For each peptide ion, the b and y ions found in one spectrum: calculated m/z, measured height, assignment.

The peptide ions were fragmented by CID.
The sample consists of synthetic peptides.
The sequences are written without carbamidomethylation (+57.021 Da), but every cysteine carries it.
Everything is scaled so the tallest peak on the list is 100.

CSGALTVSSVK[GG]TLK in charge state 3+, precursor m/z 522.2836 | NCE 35
181.126 2 y_3(2+)
248.070 5 b_2
260.197 17 y_2
302.195 3 y_4(2+)
305.091 4 b_3
351.729 13 y_5(2+)
361.245 36 y_3
376.129 16 b_4
395.245 32 y_6(2+)
438.761 58 y_7(2+)
488.295 44 y_8(2+)
489.213 31 b_5
538.819 12 y_9(2+)
590.260 35 b_6
595.361 35 y_10(2+)
602.803 16 b_11(2+)
603.382 100 y_4
630.880 19 y_11(2+)
653.327 21 b_12(2+)
659.390 38 y_12(2+)
689.329 78 b_7
702.451 36 y_5
702.906 36 y_13(2+)
709.869 21 b_13(2+)
776.361 11 b_8
789.483 38 y_6
863.393 4 b_9
876.515 52 y_7
962.461 6 b_10
975.583 8 y_8

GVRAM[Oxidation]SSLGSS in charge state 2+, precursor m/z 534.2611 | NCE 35
157.097 2 b_2
193.082 5 y_2
250.103 4 y_3
313.198 5 b_3
363.187 5 y_4
384.235 2 b_4
409.713 5 b_8(2+)
438.224 9 b_9(2+)
450.219 18 y_5
456.216 11 y_9(2+)
481.740 100 b_10(2+)
505.750 3 y_10(2+)
618.303 4 b_6
684.287 3 y_7
705.335 10 b_7
755.324 7 y_8
818.419 35 b_8
875.440 21 b_9
911.425 2 y_9
962.472 2 b_10

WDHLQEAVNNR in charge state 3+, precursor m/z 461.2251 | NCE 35
175.119 2 y_1
202.106 2 y_3(2+)
251.640 13 y_4(2+)
287.159 9 y_5(2+)
289.162 8 y_2
340.661 14 b_5(2+)
351.680 3 y_6(2+)
403.205 100 y_3
405.182 22 b_6(2+)
415.709 5 y_7(2+)
439.172 4 b_3
440.701 39 b_7(2+)
472.251 3 y_8(2+)
490.235 22 b_8(2+)
502.273 90 y_4
540.781 4 y_9(2+)
547.257 2 b_9(2+)
552.257 4 b_4
573.310 28 y_5
598.294 22 y_10(2+)
680.315 10 b_5
702.353 18 y_6
809.358 8 b_6
880.395 14 b_7

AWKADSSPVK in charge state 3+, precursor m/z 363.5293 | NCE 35
147.113 7 y_1
172.121 8 y_3(2+)
215.637 4 y_4(2+)
246.181 2 y_2
258.124 22 b_2
259.153 4 y_5(2+)
286.645 13 b_5(2+)
316.666 3 y_6(2+)
330.161 3 b_6(2+)
343.234 46 y_3
373.677 3 b_7(2+)
416.232 100 y_8(2+)
422.203 5 b_8(2+)
430.266 8 y_4
457.256 5 b_4
471.738 4 b_9(2+)
509.272 93 y_9(2+)
517.298 10 y_5
572.283 3 b_5
632.325 2 y_6
659.315 2 b_6
703.362 7 y_7
746.347 3 b_7

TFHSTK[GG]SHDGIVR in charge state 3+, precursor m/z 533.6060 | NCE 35
175.119 4 y_1
249.123 7 b_2
348.693 11 y_6(2+)
386.182 39 b_3
387.271 14 y_3
392.209 7 y_7(2+)
444.293 25 y_4
473.214 7 b_4
513.278 21 y_8(2+)
520.749 7 b_8(2+)
559.320 21 y_5
563.802 18 y_9(2+)
578.263 7 b_9(2+)
607.318 96 y_10(2+)
675.847 100 y_11(2+)
696.379 7 y_6
712.849 7 b_12(2+)
783.411 7 y_7

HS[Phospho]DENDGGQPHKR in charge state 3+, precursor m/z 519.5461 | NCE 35
175.119 14 y_1
220.640 1 y_3(2+)
269.166 21 y_4(2+)
275.071 3 b_4(2+)
303.214 8 y_2
305.065 6 b_2
332.092 3 b_5(2+)
389.606 13 b_6(2+)
390.217 100 y_7(2+)
418.116 6 b_7(2+)
420.091 21 b_3
440.273 14 y_3
446.627 21 b_8(2+)
447.731 20 y_8(2+)
504.752 24 y_9(2+)
510.656 87 b_9(2+)
537.326 66 y_4
549.134 8 b_4
559.183 1 b_10(2+)
569.273 51 y_10(2+)
626.787 14 y_11(2+)
627.712 7 b_11(2+)
663.177 7 b_5
665.384 7 y_5
691.760 17 b_12(2+)
710.286 8 y_12(2+)
722.406 6 y_6
778.204 35 b_6
779.427 13 y_7
835.225 4 b_7
892.247 4 b_8
1020.305 3 b_9

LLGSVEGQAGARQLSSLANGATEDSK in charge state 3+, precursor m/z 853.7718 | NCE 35
284.197 2 b_3
325.653 1 y_6(2+)
349.172 6 y_3
371.229 2 b_4
411.185 2 y_8(2+)
470.297 5 b_5
478.214 3 y_4
503.246 1 y_10(2+)
546.762 3 y_11(2+)
570.312 3 b_12(2+)
579.262 18 y_5
590.278 3 y_12(2+)
599.340 5 b_6
634.341 21 b_13(2+)
650.299 6 y_6
656.361 2 b_7
690.883 27 b_14(2+)
707.321 25 y_7
710.849 4 y_14(2+)
734.399 16 b_15(2+)
777.915 11 b_16(2+)
784.420 5 b_8
788.900 4 y_15(2+)
821.364 54 y_8
824.418 9 y_16(2+)
834.457 30 b_17(2+)
869.976 18 b_18(2+)
888.448 14 y_18(2+)
892.401 60 y_9
912.479 2 b_10
926.997 24 b_19(2+)
952.477 7 y_19(2+)
955.508 8 b_20(2+)
980.988 46 y_20(2+)
983.516 9 b_11
991.027 17 b_21(2+)
1005.485 8 y_10
1041.551 8 b_22(2+)
1045.509 50 y_21(2+)
1092.517 16 y_11
1095.043 13 y_22(2+)
1106.072 12 b_23(2+)
1138.559 12 y_23(2+)
1139.617 12 b_12
1163.585 12 b_24(2+)
1167.070 100 y_24(2+)
1179.549 30 y_12
1207.101 6 b_25(2+)
1223.612 2 y_25(2+)
1267.675 2 b_13
1292.633 4 y_13
1380.759 2 b_14

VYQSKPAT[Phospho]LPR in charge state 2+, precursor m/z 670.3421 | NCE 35
263.139 10 b_2
272.172 25 y_2
303.666 3 b_5(2+)
319.157 3 y_5(2+)
367.683 17 y_6(2+)
385.256 36 y_3
391.198 26 b_3
431.731 3 y_7(2+)
475.247 10 y_8(2+)
478.230 32 b_4
534.760 7 b_9(2+)
539.276 17 y_9(2+)
566.270 4 y_4
583.286 12 b_10(2+)
606.325 80 b_5
620.808 100 y_10(2+)
637.307 45 y_5
703.377 6 b_6
734.360 68 y_6
774.414 5 b_7
862.455 10 y_7
949.487 17 y_8
955.428 2 b_8
1068.513 9 b_9

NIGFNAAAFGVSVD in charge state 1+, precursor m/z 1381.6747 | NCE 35
546.267 2 b_5
617.304 2 b_6
623.304 1 y_6
688.341 4 b_7
694.341 7 y_7
759.378 13 b_8
765.378 2 y_8
836.415 8 y_9
906.447 38 b_9
950.458 6 y_10
963.468 11 b_10
1062.537 100 b_11
1097.526 2 y_11
1149.569 26 b_12
1154.548 15 y_12
1248.637 42 b_13
1267.632 7 y_13